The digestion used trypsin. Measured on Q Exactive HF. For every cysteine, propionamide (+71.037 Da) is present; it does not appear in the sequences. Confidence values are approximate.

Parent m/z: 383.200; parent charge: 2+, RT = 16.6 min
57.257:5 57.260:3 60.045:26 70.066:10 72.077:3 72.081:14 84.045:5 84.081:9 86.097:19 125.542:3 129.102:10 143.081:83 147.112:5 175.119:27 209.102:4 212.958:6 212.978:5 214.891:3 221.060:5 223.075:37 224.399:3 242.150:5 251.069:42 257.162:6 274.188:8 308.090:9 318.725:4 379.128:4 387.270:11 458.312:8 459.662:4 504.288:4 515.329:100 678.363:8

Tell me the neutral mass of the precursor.
M = (m/z − 1.00728) × 2 = 764.385 Da.

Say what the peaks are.
m/z 60.045: a1
m/z 72.081: immonium V
m/z 86.097: immonium L/I
m/z 175.119: y1
m/z 221.060: internal-M(diox)G
m/z 223.075: a2
m/z 242.150: internal-GAI
m/z 251.069: b2
m/z 257.162: y2-NH3
m/z 274.188: y2
m/z 308.090: b3
m/z 379.128: b4
m/z 387.270: y3
m/z 458.312: y4
m/z 515.329: y5
m/z 678.363: y6

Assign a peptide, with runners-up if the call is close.
SM(diox)GAIVR, probability 0.90

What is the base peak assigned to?
It is y5 at m/z 515.329: the last 5 residues (GAIVR), charge 1+.

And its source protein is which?
NAD(P) transhydrogenase, mitochondrial (NNT, P11024), residues 248 to 254.

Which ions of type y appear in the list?
y1, y2, y3, y4, y5 and y6.

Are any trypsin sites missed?
None present.